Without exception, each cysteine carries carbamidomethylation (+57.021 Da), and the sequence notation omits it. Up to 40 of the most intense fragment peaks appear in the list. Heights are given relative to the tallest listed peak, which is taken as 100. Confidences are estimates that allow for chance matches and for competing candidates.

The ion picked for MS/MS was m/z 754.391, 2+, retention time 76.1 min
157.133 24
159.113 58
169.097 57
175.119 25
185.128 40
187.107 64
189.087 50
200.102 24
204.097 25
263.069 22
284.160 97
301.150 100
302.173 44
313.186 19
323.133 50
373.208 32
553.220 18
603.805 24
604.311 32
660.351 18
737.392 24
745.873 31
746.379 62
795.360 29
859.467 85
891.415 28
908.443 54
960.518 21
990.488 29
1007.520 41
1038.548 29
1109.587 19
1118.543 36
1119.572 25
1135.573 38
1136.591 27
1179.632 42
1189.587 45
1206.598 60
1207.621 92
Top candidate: STIAQVLNKTEPAN, carrying a sodium ion in place of a proton (+21.982 Da) at an undetermined site
Confidence: 0.90
Observed mass: 1506.767 Da
Labelled peaks: 204.097 (y2); 301.150 (y3); 553.220 (y5); 795.360 (y7); 908.443 (y8); 1007.520 (y9); 1135.573 (y10); 1206.598 (y11); 603.805 (y11(2+)); 660.351 (y12(2+)); 189.087 (b2); 302.173 (b3); 373.208 (b4); 1207.621 (b11); 604.311 (b11(2+)); 891.415 (y8-NH3); 990.488 (y9-NH3); 1118.543 (y10-NH3); 1189.587 (y11-NH3); 284.160 (b3-H2O); 1179.632 (a11); 745.873 (prec-NH3(2+)); 157.133 (internal-IA-CO); 169.097 (internal-PA); 185.128 (internal-IA); 200.102 (internal-AQ); 313.186 (internal-IAQ)

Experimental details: Species listed for the study: Alteromonas macleodii and Ruegeria pomeroyi DSS-3. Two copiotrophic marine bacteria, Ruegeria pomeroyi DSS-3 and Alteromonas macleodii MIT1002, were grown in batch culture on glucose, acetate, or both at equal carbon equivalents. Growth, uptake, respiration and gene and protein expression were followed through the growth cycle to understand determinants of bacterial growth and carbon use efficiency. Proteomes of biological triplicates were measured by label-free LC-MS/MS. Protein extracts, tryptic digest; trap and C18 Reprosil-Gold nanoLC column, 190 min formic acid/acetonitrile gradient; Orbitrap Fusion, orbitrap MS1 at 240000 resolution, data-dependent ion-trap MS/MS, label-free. Recorded for this sample: strain: DSS-3; material: cells; medium: acetate. Digestion was done with trypsin. Tandem mass spectra were obtained on Orbitrap Fusion.